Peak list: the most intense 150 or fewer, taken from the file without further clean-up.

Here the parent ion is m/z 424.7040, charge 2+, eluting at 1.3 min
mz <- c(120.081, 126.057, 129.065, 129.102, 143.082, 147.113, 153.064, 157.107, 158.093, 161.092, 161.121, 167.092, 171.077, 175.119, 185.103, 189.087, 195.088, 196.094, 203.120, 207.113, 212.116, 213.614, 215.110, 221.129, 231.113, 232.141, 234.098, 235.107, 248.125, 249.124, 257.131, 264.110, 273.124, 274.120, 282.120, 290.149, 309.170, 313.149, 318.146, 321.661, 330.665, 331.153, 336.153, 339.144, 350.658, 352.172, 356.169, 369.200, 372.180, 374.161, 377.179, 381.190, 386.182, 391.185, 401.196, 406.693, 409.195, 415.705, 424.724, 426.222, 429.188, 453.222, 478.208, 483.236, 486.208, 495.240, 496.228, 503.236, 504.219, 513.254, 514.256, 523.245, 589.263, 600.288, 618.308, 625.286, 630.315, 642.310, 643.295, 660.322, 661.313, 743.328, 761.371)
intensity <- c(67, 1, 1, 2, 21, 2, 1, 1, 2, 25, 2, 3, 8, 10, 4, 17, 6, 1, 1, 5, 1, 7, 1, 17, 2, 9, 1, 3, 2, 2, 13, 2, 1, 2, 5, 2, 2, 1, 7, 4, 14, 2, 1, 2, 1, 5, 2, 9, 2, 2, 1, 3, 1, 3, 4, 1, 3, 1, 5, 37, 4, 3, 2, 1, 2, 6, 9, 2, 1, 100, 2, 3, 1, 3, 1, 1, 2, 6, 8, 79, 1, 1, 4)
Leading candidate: STFSGHGR
Certainty: high
PTMs: none
Molecular formula: C35H53N13O12
Intensity explained: 78%
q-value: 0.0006
Protein: Lysosomal alpha-glucosidase (Gaa, P70699)
Location: 601-608
Organism: Mus musculus
Order not shown by the fragments: none
Peak labels:
| m/z | ion |
|---|---|
| 513.254 | y5 |
| 660.322 | y6 |
| 120.081 | immonium F |
| 161.092 | a2 |
| 221.129 | internal TF-CO |
| 189.087 | b2 |
| 330.665 | y6++ |
| 257.131 | y5++ |
| 175.119 | y1 |
| 232.141 | y2 |
| 496.228 | y5-NH3 |
| 369.200 | y3 |
| 643.295 | y6-NH3 |
| 171.077 | b2-H2O |
| 213.614 | y4++ |
| 318.146 | b3-H2O |
| 195.088 | internal GH |
| 495.240 | y5-H2O |
| 642.310 | y6-H2O |
| 282.120 | internal SGH |
| 207.113 | internal FS-CO |
| 352.172 | y3-NH3 |
| 429.188 | internal FSGH |
| 761.371 | y7 |
| 321.661 | y6-H2O++ |
| 235.107 | internal FS |
| 409.195 | y4-NH3 |
| 381.190 | y7++ |
| 167.092 | internal GH-CO |
| 339.144 | internal SGHG |
| 249.124 | internal TF |
| 248.125 | y5-H2O++ |
| 514.256 | y5 13C |
| 264.110 | internal SGH-H2O |
| 231.113 | internal TF-H2O |
| 372.180 | y7-H2O++ |
| 158.093 | y1-NH3 |
| 336.153 | b3 |
| 157.107 | y1-H2O |

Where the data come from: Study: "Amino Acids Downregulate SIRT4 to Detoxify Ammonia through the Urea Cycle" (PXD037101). The sample was taken from Mus musculus. Sample details: material: liver; extract: carbamyl-lysine peptide immunoenrichment. Digestion of the proteins employed trypsin. Spectra were recorded on Orbitrap Fusion Lumos using HCD fragmentation.